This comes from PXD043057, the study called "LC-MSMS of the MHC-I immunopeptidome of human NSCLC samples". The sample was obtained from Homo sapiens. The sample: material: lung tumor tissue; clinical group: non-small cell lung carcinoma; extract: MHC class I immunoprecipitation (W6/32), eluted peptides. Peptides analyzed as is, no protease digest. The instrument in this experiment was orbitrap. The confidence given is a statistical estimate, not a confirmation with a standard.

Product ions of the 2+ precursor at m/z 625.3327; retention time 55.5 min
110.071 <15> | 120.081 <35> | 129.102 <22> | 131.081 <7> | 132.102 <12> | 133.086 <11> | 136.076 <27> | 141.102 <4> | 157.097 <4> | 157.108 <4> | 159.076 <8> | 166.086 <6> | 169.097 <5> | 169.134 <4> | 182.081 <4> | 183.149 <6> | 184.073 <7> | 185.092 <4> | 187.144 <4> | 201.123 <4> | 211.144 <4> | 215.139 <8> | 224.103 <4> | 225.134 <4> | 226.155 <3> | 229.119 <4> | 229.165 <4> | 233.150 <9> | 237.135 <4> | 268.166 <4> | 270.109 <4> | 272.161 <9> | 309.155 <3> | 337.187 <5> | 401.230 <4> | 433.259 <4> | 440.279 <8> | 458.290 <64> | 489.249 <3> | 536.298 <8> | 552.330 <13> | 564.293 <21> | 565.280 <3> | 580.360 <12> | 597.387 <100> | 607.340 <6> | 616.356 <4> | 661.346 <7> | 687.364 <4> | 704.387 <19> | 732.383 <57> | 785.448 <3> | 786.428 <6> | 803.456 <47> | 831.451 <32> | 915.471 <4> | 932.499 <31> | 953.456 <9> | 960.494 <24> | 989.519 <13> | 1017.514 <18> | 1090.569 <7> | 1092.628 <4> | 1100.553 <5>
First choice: RPFYPAVEGTL
Conf.: confident, 99%
Error: +0.5 ppm
Share of listed intensity explained: 49%
Backbone bonds with an ion: 8 of 10
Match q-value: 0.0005
Protein: Myotubularin-related protein 9 (MTMR9, Q96QG7)
Protein positions: 19-29
Observed mass: 1248.651 Da
Order not shown by the fragments: R1-F3
Assignments:
110.071 <15> unknown | 120.081 <35> imm F | 129.102 <22> unknown | 131.081 <7> unknown | 132.102 <12> y1 | 133.086 <11> unknown | 136.076 <27> imm Y | 141.102 <4> unknown | 157.097 <4> unknown | 157.108 <4> unknown | 159.076 <8> unknown | 166.086 <6> unknown | 169.097 <5> unknown | 169.134 <4> unknown | 182.081 <4> unknown | 183.149 <6> unknown | 184.073 <7> unknown | 185.092 <4> unknown | 187.144 <4> unknown | 201.123 <4> unknown | 211.144 <4> unknown | 215.139 <8> y2-H2O | 224.103 <4> unknown | 225.134 <4> unknown | 226.155 <3> unknown | 229.119 <4> unknown | 229.165 <4> unknown | 233.150 <9> y2 | 237.135 <4> b2-NH3 | 268.166 <4> internal-PAV | 270.109 <4> unknown | 272.161 <9> y3-H2O | 309.155 <3> unknown | 337.187 <5> unknown | 401.230 <4> b3 | 433.259 <4> unknown | 440.279 <8> unknown | 458.290 <64> unknown | 489.249 <3> unknown | 536.298 <8> a4 | 552.330 <13> unknown | 564.293 <21> b4 | 565.280 <3> unknown | 580.360 <12> unknown | 597.387 <100> unknown | 607.340 <6> unknown | 616.356 <4> unknown | 661.346 <7> b5 | 687.364 <4> unknown | 704.387 <19> a6 | 732.383 <57> b6 | 785.448 <3> unknown | 786.428 <6> unknown | 803.456 <47> a7 | 831.451 <32> b7 | 915.471 <4> unknown | 932.499 <31> a8 | 953.456 <9> unknown | 960.494 <24> b8 | 989.519 <13> a9 | 1017.514 <18> b9 | 1090.569 <7> unknown | 1092.628 <4> unknown | 1100.553 <5> b10-H2O